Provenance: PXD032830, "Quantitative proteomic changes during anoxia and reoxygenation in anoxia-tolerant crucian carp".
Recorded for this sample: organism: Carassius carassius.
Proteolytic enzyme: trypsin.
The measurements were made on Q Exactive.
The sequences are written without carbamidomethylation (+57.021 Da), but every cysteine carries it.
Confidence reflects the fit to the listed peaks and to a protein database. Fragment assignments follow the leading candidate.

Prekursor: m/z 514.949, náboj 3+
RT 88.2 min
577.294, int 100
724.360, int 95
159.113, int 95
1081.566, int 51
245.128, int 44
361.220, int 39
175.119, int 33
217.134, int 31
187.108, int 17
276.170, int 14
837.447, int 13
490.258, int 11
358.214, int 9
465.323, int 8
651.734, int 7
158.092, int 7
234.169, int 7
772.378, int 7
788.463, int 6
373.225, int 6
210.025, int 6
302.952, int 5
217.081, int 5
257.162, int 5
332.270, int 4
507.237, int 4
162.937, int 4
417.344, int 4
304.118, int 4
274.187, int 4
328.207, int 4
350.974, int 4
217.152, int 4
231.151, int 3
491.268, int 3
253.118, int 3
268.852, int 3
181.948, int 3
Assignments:
y1 +R	175.119
y2 +V	274.187
y3 +S	361.220
y4 +E	490.258
y5 +S	577.294
y6 +F	724.360
y7 +I	837.447
y9 +PF	1081.566
b2 +SV	187.108
y1-NH3	158.092
y2-NH3	257.162
a2	159.113
int(SE)	217.081
int(PF-CO)	217.134
int(PF)	245.128
int(FK)	276.170
int(PFI)	358.214
int(FKP)	373.225
Suggested sequence: SVFKPFIFSESVR
Confidence: secure, 99%
Could also be: none found
Molecular formula: C74H111N17O19 | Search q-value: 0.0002 | Measured neutral mass: 1541.825 Da | Order taken from the database: S1-V2, F3-K4, P5-F6